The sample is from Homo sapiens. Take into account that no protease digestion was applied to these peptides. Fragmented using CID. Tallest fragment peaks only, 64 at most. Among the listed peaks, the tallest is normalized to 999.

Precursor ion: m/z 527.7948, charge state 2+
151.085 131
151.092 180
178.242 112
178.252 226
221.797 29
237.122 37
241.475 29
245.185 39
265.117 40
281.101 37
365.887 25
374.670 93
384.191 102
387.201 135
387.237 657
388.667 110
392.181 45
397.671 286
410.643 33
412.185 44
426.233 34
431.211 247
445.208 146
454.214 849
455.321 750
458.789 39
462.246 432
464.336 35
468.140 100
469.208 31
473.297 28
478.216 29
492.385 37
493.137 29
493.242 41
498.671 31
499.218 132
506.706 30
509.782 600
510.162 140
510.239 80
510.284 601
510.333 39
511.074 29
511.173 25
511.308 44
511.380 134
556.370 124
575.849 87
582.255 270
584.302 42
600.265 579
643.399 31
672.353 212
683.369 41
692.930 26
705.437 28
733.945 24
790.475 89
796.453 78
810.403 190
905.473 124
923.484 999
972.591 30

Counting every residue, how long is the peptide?
9 residues in total.

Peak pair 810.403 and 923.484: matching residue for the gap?
Observed 113.081, residue mass 113.084, matched to leucine or isoleucine (L/I).

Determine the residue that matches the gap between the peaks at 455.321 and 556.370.
The gap amounts to 101.049; the matching residue is threonine (T) at residue mass 101.048.

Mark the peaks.
y2	245.19
y4	455.32
y5	556.37
y6	643.40
y7	790.48
b2	265.12
b3	412.19
b4	499.22
b5	600.27
b7	810.40
b8	923.48
b5-H2O	582.26
b8-H2O	905.47
a2	237.12
a3	384.19

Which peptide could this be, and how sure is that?
1. TYFSTPLLL (prob. 0.99)

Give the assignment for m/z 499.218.
For m/z 499.218, the assignment is b4: the first 4 residues (TYFS), charge 1+.

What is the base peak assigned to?
The peak at m/z 923.484 comes from b8, that is, the first 8 residues (TYFSTPLL), charge 1+.

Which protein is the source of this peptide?
Malate dehydrogenase, mitochondrial (MDH2, P40926), residues 286 to 294.

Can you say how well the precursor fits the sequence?
Error +0.4 ppm vs. calculated m/z 527.7946.